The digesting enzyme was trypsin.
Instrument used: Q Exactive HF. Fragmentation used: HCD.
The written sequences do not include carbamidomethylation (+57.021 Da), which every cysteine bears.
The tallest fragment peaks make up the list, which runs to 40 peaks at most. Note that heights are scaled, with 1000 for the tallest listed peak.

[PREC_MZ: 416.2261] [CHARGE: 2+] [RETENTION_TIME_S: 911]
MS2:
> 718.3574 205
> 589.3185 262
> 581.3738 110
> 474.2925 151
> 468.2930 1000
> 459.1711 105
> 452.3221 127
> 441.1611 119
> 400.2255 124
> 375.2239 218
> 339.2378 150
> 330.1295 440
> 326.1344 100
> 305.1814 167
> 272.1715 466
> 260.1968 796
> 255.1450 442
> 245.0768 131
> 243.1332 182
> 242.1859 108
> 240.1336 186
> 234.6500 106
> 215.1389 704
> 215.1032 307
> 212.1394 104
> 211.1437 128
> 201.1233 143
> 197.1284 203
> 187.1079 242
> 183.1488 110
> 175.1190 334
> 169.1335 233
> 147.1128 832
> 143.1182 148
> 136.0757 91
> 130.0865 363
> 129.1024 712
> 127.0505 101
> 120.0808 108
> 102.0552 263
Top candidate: LEDVDLK
How sure: 0.99
Chemical formula: C36H62N8O14; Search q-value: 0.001; Protein's organism: Mus musculus; Precursor neutral mass: 830.438 Da; Termini: one end was not made by the enzyme; Order not fixed by the main ion series: none
Fragment annotation: 147.11 y1+, 260.20 y2+, 129.10 y1-H2O+, 215.14 a2+, 330.13 int. DVD, 130.09 y1-NH3+, 102.06 E immonium, 589.32 y5+, 375.22 y3+, 718.36 y6+, 243.13 b2+, 474.29 y4+, 242.19 y2-H2O+, 459.17 int. EDVD